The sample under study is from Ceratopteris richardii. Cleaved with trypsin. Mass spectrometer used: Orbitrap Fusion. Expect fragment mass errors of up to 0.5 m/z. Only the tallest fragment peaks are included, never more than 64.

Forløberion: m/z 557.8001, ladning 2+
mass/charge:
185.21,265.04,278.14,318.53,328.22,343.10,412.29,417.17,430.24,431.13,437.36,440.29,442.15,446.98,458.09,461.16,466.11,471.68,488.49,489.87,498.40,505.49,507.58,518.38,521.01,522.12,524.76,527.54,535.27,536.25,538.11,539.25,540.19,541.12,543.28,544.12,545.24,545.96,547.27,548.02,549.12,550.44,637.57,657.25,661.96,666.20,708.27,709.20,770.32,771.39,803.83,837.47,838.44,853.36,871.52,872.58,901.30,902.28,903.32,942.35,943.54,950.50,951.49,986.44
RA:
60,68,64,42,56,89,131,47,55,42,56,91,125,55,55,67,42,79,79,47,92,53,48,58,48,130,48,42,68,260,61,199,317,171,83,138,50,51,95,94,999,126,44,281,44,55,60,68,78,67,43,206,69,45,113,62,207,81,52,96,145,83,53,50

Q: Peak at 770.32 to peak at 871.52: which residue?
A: Between the peaks lies a gap of 101.20, matching threonine (T), for which the residue mass is 101.05.

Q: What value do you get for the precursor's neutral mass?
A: 1113.586 Da, found by subtracting 1.00728 from the m/z and multiplying the difference by 2.

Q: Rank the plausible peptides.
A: ATATLLHEMK
Match probability: 99%

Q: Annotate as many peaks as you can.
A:
278.14 y2
430.24 a5
440.29 b5-H2O
458.09 b5
522.12 y9++
543.28 a6
544.12 y4
545.24 y4 iso1
549.12 prec-H2O++
657.25 y5
708.27 b7
770.32 y6
837.47 b8
838.44 b8 iso1
853.36 y7-H2O
871.52 y7
872.58 y7 iso1
942.35 y8
950.50 b9-H2O
951.49 b9-H2O iso1

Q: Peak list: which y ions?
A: y2, y4, y5, y6, y7, y8 and y9.

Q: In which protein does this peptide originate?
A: acetyl-CoA C-acyltransferase (KP509_30G046000, A0A8T2R3L7), residues 398 to 407 (not unique: other genes encoding it, 1).

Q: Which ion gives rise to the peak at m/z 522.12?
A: The ion y9++ gives the peak at m/z 522.12; it corresponds to the last 9 residues (TATLLHEMK), charge 2+.